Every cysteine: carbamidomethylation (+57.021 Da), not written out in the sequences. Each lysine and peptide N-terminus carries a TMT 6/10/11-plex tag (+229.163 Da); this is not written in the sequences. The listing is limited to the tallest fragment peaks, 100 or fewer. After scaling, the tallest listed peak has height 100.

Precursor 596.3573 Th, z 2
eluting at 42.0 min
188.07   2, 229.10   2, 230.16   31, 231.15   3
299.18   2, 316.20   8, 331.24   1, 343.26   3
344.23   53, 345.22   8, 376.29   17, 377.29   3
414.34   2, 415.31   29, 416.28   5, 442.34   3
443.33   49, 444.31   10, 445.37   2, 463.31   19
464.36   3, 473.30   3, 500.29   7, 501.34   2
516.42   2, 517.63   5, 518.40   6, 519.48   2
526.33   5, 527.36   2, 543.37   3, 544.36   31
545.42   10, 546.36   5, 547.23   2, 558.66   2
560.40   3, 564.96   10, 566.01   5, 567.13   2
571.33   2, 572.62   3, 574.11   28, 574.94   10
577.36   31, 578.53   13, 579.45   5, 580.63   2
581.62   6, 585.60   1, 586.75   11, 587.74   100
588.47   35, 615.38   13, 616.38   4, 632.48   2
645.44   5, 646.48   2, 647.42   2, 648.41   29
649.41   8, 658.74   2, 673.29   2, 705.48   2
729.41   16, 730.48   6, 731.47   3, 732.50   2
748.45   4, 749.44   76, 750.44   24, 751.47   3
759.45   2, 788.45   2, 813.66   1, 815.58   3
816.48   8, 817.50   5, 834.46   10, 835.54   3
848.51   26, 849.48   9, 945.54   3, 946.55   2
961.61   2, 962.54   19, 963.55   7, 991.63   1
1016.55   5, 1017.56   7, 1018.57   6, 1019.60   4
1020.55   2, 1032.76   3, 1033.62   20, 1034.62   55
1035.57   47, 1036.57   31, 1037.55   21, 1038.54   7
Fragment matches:
- 316.20: a1
- 344.23: b1
- 376.29: y1
- 377.29: y1 iso1
- 415.31: a2
- 443.33: b2
- 444.31: b2 iso1
- 463.31: y2
- 464.36: y2 iso1
- 516.42: a3
- 526.33: b3-H2O
- 544.36: b3
- 545.42: b3 iso1
- 560.40: y3-NH3
- 577.36: y3
- 578.53: y3 iso1
- 587.74: parent-H2O++
- 615.38: b4
- 616.38: b4 iso1
- 648.41: y4
- 649.41: y4 iso1
- 729.41: b5
- 730.48: b5 iso1
- 749.44: y5
- 750.44: y5 iso1
- 816.48: b6
- 817.50: b6 iso1
- 848.51: y6
- 849.48: y6 iso1
Peptide: NVTANSK
Probability: 0.99
PTMs: only the fixed ones
Theoretical neutral mass: 1190.7025 Da
Protein: L-lactate dehydrogenase A chain (LDHA, P00338)
Position in protein: 84-90
Observed mass: 1190.700 Da

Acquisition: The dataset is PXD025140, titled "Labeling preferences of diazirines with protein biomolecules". The specimen is from Homo sapiens. The study evaluates how alkyl and aryl diazirine photoaffinity probes label amino acids, single proteins and the whole cell proteome. Neuroblastoma cells were treated with a panel of diazirine probes, irradiated, and labelled proteins were click-tagged with biotin, enriched and quantified by TMT multiplexing. The sample: strain: SK-N-SH; material: cells; extract: streptavidin enrichment of probe-labelled proteins, tryptic peptides; fraction: fraction 3. Cleavage enzyme: trypsin. Recorded with CID fragmentation (instrument: Orbitrap Fusion). Fragment tolerance: 0.5 m/z.